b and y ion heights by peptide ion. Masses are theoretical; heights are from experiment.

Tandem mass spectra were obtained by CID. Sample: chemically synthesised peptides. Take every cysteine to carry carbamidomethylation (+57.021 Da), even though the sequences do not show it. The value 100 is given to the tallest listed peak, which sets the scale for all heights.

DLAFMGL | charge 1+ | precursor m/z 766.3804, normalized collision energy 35
229.118 / 3 "b2"
300.155 / 16 "b3"
320.164 / 4 "y3"
447.224 / 41 "b4"
467.232 / 21 "y4"
538.269 / 13 "y5"
578.264 / 100 "b5"
635.286 / 56 "b6"
651.353 / 3 "y6"

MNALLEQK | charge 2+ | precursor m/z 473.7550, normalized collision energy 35
147.113 / 5 "y1"
246.091 / 35 "b2"
259.153 / 2 "y4++"
275.171 / 14 "y2"
317.128 / 34 "b3"
351.213 / 5 "y6++"
404.214 / 26 "y3"
408.235 / 4 "y7++"
430.212 / 18 "b4"
517.298 / 62 "y4"
543.296 / 12 "b5"
630.382 / 47 "y5"
672.339 / 9 "b6"
701.419 / 100 "y6"
800.397 / 8 "b7"
815.462 / 39 "y7"

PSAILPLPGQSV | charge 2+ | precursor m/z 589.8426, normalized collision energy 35
205.118 / 2 "y2"
256.129 / 3 "b3"
369.213 / 17 "b4"
390.198 / 2 "y4"
482.297 / 93 "b5"
487.251 / 91 "y5"
579.350 / 5 "b6"
600.335 / 5 "y6"
692.434 / 85 "b7"
697.388 / 100 "y7"
810.472 / 26 "y8"
846.508 / 1 "b9"
923.556 / 1 "y9"
974.567 / 4 "b10"
1061.599 / 3 "b11"

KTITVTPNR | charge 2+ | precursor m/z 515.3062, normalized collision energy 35
175.119 / 10 "y1"
230.150 / 8 "b2"
272.179 / 2 "b5++"
289.162 / 1 "y2"
293.669 / 1 "y5++"
322.703 / 2 "b6++"
343.234 / 9 "b3"
344.193 / 2 "y6++"
371.229 / 27 "b7++"
386.215 / 25 "y3"
400.735 / 4 "y7++"
428.250 / 2 "b8++"
444.282 / 12 "b4"
451.259 / 3 "y8++"
487.262 / 56 "y4"
543.350 / 16 "b5"
586.331 / 36 "y5"
644.398 / 13 "b6"
687.378 / 75 "y6"
741.451 / 2 "b7"
800.462 / 73 "y7"
855.493 / 7 "b8"
901.510 / 100 "y8"